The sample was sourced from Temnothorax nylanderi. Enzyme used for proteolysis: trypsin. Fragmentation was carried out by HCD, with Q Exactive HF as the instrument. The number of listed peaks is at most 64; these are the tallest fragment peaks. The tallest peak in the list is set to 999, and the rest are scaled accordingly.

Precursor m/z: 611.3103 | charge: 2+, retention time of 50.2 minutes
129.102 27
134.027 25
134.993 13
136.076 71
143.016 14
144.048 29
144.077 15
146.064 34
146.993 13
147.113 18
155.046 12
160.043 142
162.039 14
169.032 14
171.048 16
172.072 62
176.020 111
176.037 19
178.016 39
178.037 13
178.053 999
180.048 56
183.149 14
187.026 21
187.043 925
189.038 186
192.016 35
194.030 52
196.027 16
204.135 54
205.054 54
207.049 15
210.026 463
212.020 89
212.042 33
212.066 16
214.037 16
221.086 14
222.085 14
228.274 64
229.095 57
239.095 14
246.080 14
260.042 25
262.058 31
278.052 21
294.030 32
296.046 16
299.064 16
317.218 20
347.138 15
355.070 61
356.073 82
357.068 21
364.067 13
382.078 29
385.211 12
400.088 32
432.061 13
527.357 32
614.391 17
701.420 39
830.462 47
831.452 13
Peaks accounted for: 136.076: imm. Y; 172.072: b2; 229.095: b3; 204.135: y2; 830.462: y8; 701.420: y7; 527.357: y5; 129.102: y1-H2O; 317.218: y3; 147.113: y1; 614.391: y6; 212.066: b3-NH3; 144.077: a2; 155.046: b2-NH3
First choice: NGGYESSPLIGK (good, 90%)
Elemental formula: C53H84N14O19
Precursor error: +1.9 ppm
Matched intensity: 11%
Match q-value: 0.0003
Neutral mass: 1220.606 Da
Stretches of unproven order: N1-G2, P8-L9